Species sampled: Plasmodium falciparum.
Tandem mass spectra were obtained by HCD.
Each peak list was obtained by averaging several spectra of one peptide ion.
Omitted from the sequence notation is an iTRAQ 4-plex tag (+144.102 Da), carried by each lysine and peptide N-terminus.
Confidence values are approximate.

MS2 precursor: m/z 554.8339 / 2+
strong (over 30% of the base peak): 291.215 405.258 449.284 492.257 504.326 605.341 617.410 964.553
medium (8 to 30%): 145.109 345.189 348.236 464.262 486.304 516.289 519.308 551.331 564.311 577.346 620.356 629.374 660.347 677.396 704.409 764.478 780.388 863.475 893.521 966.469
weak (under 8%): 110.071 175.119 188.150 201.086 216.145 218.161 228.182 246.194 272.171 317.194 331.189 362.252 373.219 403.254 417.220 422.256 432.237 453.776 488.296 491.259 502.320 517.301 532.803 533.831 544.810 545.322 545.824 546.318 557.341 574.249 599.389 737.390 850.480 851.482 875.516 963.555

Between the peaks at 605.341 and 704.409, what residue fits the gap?
The spacing of 99.068 matches valine (V), whose residue mass is 99.068.

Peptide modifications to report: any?
None.

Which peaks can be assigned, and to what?
291.215 = y1 +K, 348.236 = y2 +G, 405.258 = y3 +G, 504.326 = y4 +V, 617.410 = y5 +I, 764.478 = y6 +F, 893.521 = y7 +E, 216.145 = b1 +A, 345.189 = b2 +E, 492.257 = b3 +F, 605.341 = b4 +I, 704.409 = b5 +V, 875.516 = y7-H2O, 188.150 = a1, 317.194 = a2, 464.262 = a3, 577.346 = a4, 545.824 = prec-H2O^2+, 546.318 = prec-NH3^2+, 145.109 = whole tag

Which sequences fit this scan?
AEFIVGGK (confidence 0.99)

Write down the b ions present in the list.
b1, b2, b3, b4 and b5.

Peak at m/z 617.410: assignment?
At m/z 617.410: y5, corresponding to the last 5 residues (IVGGK), charge 1+.

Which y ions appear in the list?
y1, y2, y3, y4, y5, y6 and y7.